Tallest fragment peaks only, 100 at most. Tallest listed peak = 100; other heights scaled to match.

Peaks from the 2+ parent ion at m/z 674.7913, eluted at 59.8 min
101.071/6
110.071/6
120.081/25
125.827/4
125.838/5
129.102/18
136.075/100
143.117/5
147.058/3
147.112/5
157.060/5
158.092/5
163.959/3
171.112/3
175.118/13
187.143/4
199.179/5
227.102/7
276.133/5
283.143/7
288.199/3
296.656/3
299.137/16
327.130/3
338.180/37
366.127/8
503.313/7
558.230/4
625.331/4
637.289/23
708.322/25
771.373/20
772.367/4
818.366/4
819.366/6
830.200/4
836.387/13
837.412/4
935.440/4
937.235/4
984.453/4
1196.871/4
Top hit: SDYFQAPSDYR 99%
Modifications: none
Molecular formula: C60H81N15O21
Share of listed intensity explained: 60%
Backbone bonds with an ion: 6 of 10
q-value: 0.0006
Observed mass: 1347.568 Da
Peptide ends: one end was not made by the enzyme
Explained peaks:
* 136.08 = imm Y
* 338.18 = y2
* 708.32 = y6
* 120.08 = imm F
* 637.29 = y5
* 836.39 = y7
* 175.12 = y1
* 366.13 = b3
* 101.07 = imm Q
* 276.13 = int(FQ)
* 158.09 = y1-NH3
* 818.37 = y7-H2O

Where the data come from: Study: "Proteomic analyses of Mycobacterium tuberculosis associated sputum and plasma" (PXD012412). Species listed for the study: Mycobacterium tuberculosis and Homo sapiens. Sample conditions: extract: FASP tryptic digest. Peptides were produced with trypsin as the protease. MS instrument: Q Exactive | fragmentation: HCD.